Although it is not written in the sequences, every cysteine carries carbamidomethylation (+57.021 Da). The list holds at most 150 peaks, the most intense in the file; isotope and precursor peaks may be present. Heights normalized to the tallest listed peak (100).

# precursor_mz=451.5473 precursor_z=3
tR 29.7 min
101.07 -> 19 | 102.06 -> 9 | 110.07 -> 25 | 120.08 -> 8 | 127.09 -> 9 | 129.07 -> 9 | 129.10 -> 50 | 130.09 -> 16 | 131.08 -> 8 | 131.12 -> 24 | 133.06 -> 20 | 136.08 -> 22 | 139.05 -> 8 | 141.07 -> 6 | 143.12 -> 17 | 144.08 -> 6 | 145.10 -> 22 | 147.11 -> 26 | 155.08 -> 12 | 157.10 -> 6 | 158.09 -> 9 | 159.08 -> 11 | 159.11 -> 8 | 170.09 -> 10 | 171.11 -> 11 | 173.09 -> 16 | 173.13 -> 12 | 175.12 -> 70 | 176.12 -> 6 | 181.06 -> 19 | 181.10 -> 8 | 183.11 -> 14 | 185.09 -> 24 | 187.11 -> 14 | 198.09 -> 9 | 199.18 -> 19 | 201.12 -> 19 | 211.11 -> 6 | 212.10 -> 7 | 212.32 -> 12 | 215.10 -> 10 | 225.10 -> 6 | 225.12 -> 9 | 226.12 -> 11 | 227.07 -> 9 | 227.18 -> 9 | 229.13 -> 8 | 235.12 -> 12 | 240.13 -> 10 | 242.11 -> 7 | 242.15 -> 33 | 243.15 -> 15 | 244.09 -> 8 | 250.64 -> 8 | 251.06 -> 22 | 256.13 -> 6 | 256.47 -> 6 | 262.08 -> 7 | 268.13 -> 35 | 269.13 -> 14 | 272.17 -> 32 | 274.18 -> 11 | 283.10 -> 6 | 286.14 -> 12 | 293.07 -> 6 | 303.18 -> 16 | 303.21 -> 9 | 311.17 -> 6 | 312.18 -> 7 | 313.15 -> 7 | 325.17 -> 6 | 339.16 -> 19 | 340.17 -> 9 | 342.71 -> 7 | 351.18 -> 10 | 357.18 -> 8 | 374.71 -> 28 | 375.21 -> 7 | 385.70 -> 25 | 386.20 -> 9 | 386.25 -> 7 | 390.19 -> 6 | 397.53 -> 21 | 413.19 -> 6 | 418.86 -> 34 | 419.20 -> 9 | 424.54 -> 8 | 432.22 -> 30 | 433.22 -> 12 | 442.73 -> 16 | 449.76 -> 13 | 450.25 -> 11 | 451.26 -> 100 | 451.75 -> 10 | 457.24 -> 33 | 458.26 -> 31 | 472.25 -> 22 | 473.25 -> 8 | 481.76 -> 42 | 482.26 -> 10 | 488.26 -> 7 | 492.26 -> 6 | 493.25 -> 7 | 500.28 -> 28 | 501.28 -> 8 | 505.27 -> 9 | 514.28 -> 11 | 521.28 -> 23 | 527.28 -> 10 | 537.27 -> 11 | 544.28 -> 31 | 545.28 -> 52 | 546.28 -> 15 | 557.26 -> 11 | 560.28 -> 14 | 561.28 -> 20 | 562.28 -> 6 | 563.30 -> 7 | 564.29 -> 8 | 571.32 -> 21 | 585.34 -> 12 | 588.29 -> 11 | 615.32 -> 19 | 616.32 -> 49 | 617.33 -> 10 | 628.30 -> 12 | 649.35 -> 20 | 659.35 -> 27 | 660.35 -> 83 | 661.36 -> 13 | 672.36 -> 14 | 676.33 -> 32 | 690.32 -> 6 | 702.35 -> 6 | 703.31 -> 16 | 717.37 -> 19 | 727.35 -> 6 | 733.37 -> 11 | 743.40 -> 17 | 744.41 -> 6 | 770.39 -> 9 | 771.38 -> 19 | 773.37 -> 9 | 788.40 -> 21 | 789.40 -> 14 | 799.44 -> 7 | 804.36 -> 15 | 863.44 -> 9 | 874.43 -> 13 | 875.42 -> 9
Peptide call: NM(ox)EVDVQAM(ox)KR, fairly confident, 90%
Molecular formula: C53H93N17O20S2 | Bonds covered: 8 of 10 | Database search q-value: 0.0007 | Protein: Sphingosine-1-phosphate lyase 1 (Sgpl1, Q8R0X7) | Residues: 264-274
Peaks accounted for:
  101.07 immonium Q
  102.06 immonium E
  158.09 y1-NH3
  175.12 y1
  176.12 y1 isotope
  198.09 b2-CH4SO
  262.08 b2
  303.21 y2
  325.17 y5^2+
  342.71 y6-CH4SO^2+
  374.71 y6^2+
  375.21 y6^2+ isotope
  386.25 y3-CH4SO
  432.22 y7^2+
  449.76 y8-CH4SO^2+
  481.76 y8^2+
  482.26 y8^2+ isotope
  514.28 y9-CH4SO^2+
  521.28 y4
  537.27 y9-H2O^2+
  546.28 y9^2+
  649.35 y5
  799.44 y7-CH4SO
  863.44 y7

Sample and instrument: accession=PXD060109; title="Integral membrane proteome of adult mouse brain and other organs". Sample: Mus musculus. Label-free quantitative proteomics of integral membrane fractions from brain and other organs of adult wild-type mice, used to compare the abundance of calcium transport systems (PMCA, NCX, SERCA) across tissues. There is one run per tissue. The sample: genotype: wild type; material: intestine; extract: integral membrane fraction (carbonate-extracted); time: adult. The protease used was trypsin.